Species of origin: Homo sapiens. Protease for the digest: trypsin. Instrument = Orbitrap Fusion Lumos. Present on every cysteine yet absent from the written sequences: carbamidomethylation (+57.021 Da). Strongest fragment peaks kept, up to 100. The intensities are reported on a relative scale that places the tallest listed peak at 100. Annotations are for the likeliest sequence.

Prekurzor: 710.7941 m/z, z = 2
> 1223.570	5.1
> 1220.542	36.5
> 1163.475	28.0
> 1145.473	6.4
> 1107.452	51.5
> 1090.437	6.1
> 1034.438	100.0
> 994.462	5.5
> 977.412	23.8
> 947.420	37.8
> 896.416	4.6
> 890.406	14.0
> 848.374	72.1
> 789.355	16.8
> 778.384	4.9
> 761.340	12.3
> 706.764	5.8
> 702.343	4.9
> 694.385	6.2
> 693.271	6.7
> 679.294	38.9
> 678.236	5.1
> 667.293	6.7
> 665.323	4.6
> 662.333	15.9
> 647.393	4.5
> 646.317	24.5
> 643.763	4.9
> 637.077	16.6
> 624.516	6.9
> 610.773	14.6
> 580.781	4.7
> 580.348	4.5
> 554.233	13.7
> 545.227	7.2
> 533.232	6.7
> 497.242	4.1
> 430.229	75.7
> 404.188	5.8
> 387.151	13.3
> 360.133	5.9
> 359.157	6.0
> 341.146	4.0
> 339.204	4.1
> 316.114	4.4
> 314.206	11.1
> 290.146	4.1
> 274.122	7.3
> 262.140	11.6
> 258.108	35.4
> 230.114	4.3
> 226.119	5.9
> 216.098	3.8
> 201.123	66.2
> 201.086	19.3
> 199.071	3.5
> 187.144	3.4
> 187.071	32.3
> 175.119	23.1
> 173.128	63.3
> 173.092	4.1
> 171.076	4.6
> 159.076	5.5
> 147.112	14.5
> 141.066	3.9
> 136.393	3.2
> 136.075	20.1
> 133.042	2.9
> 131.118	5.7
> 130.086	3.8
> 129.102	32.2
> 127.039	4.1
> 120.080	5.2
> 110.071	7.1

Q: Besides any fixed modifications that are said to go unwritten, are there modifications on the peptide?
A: Yes, the peptide bears formylation on S12.

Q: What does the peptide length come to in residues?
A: The peptide is 13 residues long.

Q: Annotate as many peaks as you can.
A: 175.119 y1+ +R, 290.146 y2+ +S[Formyl], 404.188 y3+ +N, 533.232 y4+ +E, 646.317 y5+ +L, 761.340 y6+ +D, 848.374 y7+ +S, 977.412 y8+ +E, 1034.438 y9+ +G, 1163.475 y10+ +E, 187.071 b2+ +AD, 258.108 b3+ +A, 387.151 b4+ +E, 1145.473 y10-H2O+, 159.076 a2+, 230.114 a3+, 359.157 a4+, 316.114 DAE internal

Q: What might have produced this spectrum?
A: ADAEGESDLENS[Formyl]R - 0.90

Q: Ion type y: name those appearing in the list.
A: y1, y2, y3, y4, y5, y6, y7, y8, y9 and y10.